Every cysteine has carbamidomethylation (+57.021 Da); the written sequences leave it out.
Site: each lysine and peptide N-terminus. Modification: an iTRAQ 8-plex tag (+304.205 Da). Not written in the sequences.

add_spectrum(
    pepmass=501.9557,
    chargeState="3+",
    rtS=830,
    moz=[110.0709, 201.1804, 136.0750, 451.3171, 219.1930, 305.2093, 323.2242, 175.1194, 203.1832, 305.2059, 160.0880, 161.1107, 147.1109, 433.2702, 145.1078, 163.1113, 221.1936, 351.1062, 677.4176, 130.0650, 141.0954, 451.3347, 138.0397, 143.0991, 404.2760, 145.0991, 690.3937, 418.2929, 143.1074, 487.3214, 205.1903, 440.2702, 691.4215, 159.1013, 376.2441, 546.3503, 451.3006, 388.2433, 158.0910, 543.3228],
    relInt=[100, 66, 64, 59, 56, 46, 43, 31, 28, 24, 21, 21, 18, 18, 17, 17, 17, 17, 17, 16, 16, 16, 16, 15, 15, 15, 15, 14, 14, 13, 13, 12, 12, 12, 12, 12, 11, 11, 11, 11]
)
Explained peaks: 175.12 [y(1) +R], 690.39 [y(6)], 404.28 [b(1) +V], 677.42 [b(4) +TTA], 543.32 [b(8)^2], 158.09 [y(1)-17], 487.32 [b(2)-18], 110.07 [immonium H]
ID: VTTAHSLAIMR [0.99]
PTMs: only the fixed ones
Formula: C58[13C]7H114N19[15N]O18S
Theoretical neutral mass: 1502.8546 Da
Explained intensity: 22%
Bond coverage: 5 of 10
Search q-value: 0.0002
Protein: glucan endo-1,3-beta-D-glucosidase (Ahy_A04g017157, A0A445DA68)
Protein positions: 152-162
Taxon: Arachis hypogaea
Stretches of unproven order: T2-A4, S6-A8, I9-M10

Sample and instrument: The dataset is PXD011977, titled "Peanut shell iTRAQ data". The material is from Arachis hypogaea. Recorded for this sample: run type: fraction series; material: shell; extract: high-pH reversed-phase peptide fraction; itraq channels: mixed treatment conditions. For digestion, trypsin was used. The mass spectrometer used for acquisition was TripleTOF 5600.